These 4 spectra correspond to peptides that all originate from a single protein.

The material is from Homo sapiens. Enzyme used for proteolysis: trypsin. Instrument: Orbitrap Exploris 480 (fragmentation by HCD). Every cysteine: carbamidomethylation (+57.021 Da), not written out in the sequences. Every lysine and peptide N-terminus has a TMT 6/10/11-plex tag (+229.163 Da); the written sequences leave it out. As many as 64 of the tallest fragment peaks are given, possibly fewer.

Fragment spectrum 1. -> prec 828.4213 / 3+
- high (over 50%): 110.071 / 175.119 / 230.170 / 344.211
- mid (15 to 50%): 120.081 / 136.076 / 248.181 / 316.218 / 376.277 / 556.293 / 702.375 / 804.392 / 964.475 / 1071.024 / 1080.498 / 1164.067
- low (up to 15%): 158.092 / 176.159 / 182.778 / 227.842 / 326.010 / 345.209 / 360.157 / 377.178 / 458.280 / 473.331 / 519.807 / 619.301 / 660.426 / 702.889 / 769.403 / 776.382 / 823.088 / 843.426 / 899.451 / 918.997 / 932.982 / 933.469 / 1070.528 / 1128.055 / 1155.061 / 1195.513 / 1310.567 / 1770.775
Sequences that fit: {"NPDFLKDDFEGQLESDR": "99%"}
Interpreted peaks: 175.119 [y(1) +R] | 377.178 [y(3) +SD] | 619.301 [y(5) +LE] | 804.392 [y(7) +GQ] | 1080.498 [y(9) +FE] | 1195.513 [y(10) +D] | 1310.567 [y(11) +D] | 964.475 [y(14)²⁺ +FLK] | 1070.528 [y(16)²⁺ +PD] | 344.211 [b(1) +N] | 556.293 [b(3) +PD] | 702.375 [b(8)²⁺] | 932.982 [b(12)²⁺] | 1155.061 [b(16)²⁺] | 158.092 [y(1)-NH3] | 360.157 [y(3)-NH3] | 316.218 [a(1)] | 120.081 [imm. F] | 230.170 [cleaved tag] | 1071.024 [y(16)²⁺ isotope]

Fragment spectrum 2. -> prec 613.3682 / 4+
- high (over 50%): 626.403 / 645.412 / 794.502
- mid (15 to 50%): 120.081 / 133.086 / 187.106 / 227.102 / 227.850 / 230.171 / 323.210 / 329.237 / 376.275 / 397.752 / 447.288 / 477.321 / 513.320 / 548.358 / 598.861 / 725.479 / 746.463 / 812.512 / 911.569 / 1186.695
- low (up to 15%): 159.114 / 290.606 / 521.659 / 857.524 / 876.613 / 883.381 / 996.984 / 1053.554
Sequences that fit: {"VPSLVSVVINPELQTPATK": "90%"}
Interpreted peaks: 376.275 [y(1) +K] | 477.321 [y(2) +T] | 548.358 [y(3) +A] | 645.412 [y(4) +P] | 323.210 [y(4)²⁺] | 746.463 [y(5) +T] | 329.237 [b(1) +V] | 513.320 [b(3) +PS] | 626.403 [b(4) +L] | 725.479 [b(5) +V] | 812.512 [b(6) +S] | 911.569 [b(7) +V] | 794.502 [b(6)-H2O] | 159.114 [internal VS-CO] | 187.106 [internal VS] | 227.102 [internal PE] | 230.171 [cleaved tag]

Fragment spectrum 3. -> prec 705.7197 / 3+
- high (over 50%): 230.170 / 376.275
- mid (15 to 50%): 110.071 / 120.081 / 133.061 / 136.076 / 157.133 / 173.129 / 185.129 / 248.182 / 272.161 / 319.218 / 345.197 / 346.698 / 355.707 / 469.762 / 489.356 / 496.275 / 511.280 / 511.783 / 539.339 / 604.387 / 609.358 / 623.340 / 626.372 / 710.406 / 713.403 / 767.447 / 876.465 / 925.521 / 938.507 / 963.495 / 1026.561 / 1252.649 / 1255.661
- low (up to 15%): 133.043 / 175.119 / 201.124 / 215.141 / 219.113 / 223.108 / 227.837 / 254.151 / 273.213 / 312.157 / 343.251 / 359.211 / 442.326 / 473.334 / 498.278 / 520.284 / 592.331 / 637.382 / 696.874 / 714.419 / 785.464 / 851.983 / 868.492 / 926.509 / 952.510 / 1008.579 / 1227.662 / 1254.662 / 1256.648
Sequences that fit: {"EHITLDTLSYSSYK": "99%"}
Interpreted peaks: 376.275 [y(1) +K] | 539.339 [y(2) +Y] | 626.372 [y(3) +S] | 713.403 [y(4) +S] | 876.465 [y(5) +Y] | 963.495 [y(6) +S] | 359.211 [b(1) +E] | 496.275 [b(2) +H] | 609.358 [b(3) +I] | 710.406 [b(4) +T] | 355.707 [b(4)²⁺] | 938.507 [b(6) +LD] | 469.762 [b(6)²⁺] | 520.284 [b(7)²⁺ +T] | 346.698 [b(4)-H2O²⁺] | 511.280 [b(7)-H2O²⁺] | 173.129 [internal LS-CO] | 201.124 [internal LS] | 215.141 [internal IT] | 110.071 [imm. H] | 136.076 [imm. Y] | 230.170 [cleaved tag] | 511.783 [b(7)-H2O²⁺ isotope]

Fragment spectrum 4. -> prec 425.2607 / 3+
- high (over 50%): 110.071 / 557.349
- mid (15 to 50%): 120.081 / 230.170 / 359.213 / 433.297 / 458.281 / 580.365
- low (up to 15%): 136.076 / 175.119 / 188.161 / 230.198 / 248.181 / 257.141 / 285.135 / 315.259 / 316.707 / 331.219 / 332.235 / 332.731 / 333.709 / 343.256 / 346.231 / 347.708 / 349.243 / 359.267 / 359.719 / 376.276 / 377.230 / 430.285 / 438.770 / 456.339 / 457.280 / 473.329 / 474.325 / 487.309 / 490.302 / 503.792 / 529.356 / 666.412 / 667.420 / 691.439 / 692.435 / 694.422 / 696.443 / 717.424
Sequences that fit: {"EVVHFGK": "99%"}
Interpreted peaks: 376.276 [y(1) +K] | 433.297 [y(2) +G] | 580.365 [y(3) +F] | 717.424 [y(4) +H] | 359.213 [b(1) +E] | 458.281 [b(2) +V] | 557.349 [b(3) +V] | 347.708 [b(4)²⁺ +H] | 331.219 [a(1)] | 430.285 [a(2)] | 529.356 [a(3)] | 257.141 [internal HF-CO] | 285.135 [internal HF] | 110.071 [imm. H] | 120.081 [imm. F] | 230.170 [cleaved tag]

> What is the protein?
Reelin (RELN, P78509).